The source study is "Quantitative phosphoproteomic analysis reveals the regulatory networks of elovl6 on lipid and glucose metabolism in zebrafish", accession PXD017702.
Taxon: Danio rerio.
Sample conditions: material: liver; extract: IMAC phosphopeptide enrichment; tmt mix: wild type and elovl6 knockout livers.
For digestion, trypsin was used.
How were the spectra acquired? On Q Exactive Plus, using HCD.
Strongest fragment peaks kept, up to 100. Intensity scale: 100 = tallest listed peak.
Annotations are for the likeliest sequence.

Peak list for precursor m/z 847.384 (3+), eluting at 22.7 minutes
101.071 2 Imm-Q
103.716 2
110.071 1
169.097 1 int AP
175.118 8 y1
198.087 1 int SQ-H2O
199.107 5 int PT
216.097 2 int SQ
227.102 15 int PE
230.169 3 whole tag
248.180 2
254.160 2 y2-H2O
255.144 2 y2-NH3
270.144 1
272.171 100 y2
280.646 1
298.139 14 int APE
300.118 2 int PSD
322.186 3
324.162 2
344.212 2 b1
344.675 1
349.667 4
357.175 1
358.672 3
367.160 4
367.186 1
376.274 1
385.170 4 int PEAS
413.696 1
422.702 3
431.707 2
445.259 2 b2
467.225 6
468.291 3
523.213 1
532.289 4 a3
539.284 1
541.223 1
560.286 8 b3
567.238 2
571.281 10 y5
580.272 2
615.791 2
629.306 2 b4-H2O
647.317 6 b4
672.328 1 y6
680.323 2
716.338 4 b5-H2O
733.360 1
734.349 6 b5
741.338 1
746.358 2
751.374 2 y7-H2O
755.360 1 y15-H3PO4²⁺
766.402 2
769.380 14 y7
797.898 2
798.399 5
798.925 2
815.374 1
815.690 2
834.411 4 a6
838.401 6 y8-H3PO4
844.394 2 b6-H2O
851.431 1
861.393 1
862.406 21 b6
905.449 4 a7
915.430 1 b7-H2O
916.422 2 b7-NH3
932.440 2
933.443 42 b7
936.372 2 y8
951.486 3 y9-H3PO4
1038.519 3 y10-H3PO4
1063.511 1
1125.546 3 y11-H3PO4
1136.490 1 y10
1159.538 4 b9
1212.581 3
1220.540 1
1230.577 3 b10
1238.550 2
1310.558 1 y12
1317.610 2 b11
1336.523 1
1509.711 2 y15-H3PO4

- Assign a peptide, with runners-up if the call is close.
  (tmt)-NTDSSQAPEASSSLS(ph)PTPSDPR - 0.99

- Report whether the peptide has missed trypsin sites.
  Missed sites: 0.

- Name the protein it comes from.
  Zinc finger CCCH domain-containing protein 4 (zc3h4, E7FGZ9), residues 872 to 893.